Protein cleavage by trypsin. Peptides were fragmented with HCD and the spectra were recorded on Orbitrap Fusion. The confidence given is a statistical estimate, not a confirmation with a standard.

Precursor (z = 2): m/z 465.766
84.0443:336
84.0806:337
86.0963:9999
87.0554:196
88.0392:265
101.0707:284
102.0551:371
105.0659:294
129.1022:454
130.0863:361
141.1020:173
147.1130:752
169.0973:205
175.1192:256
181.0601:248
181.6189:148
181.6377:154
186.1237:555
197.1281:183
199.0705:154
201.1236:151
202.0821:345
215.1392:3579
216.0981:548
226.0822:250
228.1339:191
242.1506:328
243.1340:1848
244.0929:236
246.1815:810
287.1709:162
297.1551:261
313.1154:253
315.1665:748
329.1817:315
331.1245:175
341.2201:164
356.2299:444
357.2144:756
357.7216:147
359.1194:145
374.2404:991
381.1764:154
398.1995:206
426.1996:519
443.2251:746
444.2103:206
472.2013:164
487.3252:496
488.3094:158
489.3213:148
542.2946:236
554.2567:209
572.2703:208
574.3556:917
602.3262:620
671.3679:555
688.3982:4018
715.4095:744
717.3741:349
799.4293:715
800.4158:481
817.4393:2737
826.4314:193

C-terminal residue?
Lysine, symbol K.

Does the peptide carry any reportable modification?
None to report.

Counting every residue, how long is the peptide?
8 residues.

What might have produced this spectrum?
IENSLQVK - high

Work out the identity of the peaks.
84.04 imm(E-H2O) | 84.08 imm(K-NH3) | 86.10 imm(L/I) | 87.06 imm(N) | 101.07 imm(Q) | 102.06 imm(E) | 129.10 y1-H2O | 130.09 y1-NH3 | 147.11 y1 | 201.12 internal SL | 202.08 internal NS | 215.14 a2 | 216.10 internal EN-CO | 226.08 internal EN-H2O | 228.13 internal QV | 242.15 internal LQ | 243.13 b2 | 244.09 internal EN | 246.18 y2 | 297.16 internal NSL-H2O | 313.12 internal ENS-H2O | 315.17 internal NSL | 329.18 a3 | 331.12 internal ENS | 341.22 internal LQV | 356.23 y3-H2O | 357.21 y3-NH3 | 374.24 y3 | 426.20 b4-H2O | 443.23 internal NSLQ | 444.21 b4 | 487.33 y4 | 574.36 y5 | 671.37 y6-NH3 | 688.40 y6 | 799.43 y7-H2O | 800.42 y7-NH3 | 817.44 y7

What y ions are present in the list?
y1, y2, y3, y4, y5, y6 and y7.

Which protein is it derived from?
Thioredoxin Y2, chloroplastic (At1g43560, Q8L7S9), residues 159 to 166; the same sequence is also encoded elsewhere (other genes: 2).

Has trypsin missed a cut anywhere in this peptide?
There are none.